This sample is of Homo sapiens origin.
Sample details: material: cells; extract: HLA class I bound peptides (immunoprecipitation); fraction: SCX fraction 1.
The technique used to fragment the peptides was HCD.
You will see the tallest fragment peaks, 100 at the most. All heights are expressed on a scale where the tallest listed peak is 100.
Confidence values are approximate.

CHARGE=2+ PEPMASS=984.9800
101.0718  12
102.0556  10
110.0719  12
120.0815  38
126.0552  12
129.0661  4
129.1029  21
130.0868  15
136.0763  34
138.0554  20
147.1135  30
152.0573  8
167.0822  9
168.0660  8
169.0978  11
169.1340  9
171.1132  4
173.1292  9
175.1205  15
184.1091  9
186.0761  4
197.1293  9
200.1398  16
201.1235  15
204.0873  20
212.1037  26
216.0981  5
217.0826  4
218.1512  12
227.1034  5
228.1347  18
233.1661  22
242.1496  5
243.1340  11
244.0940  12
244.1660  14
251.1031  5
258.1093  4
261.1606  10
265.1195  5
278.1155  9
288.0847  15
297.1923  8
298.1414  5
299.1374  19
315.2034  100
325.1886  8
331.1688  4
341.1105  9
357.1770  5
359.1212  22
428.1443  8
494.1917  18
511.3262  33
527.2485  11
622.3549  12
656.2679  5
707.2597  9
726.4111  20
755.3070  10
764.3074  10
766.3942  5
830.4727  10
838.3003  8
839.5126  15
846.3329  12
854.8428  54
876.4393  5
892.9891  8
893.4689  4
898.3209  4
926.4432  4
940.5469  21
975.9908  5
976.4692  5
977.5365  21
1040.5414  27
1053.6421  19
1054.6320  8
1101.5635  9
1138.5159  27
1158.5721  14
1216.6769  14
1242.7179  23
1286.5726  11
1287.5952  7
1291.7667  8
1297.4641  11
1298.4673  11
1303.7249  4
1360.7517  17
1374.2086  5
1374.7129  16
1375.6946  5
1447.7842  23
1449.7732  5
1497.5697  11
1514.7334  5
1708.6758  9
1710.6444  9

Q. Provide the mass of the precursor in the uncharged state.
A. That works out to 1967.945 Da: (m/z − 1.00728) × 2.

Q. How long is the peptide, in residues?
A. Residues: 19.

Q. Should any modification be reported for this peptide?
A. Yes (deamidation on N2).

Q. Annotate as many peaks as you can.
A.
  147.1135 y1 +K
  218.1512 y2 +A
  315.2034 y3 +P
  511.3262 y5 +PV
  726.4111 y7 +SQ
  940.5469 y9 +TL
  1053.6421 y10 +L
  1303.7249 y12 +SY
  1360.7517 y13 +G
  1447.7842 y14 +S
  244.0940 b3 +AN[+0.9840]G
  359.1212 b4 +D
  129.1029 y1-H2O
  130.0868 y1-NH3
  200.1398 y2-H2O
  201.1235 y2-NH3
  297.1923 y3-H2O
  622.3549 y6-NH3
  341.1105 b4-H2O
  898.3209 b9-H2O
  216.0981 a3
  975.9908 p-H2O^2+
  976.4692 p-NH3^2+
  288.0847 int. N[+0.9840]GD
  325.1886 int. QPV
  101.0718 imm. Q
  136.0763 imm. Y

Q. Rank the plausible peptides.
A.
1. AN[+0.9840]GDYSGSYLTLSQPVPAK (confidence 99%)

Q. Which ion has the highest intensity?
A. The m/z 315.2034 peak is y3, meaning the last 3 residues (PAK), charge 1+.

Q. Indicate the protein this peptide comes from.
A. Pleckstrin homology-like domain family B member 2 (PHLDB2, Q86SQ0), residues 51 to 69.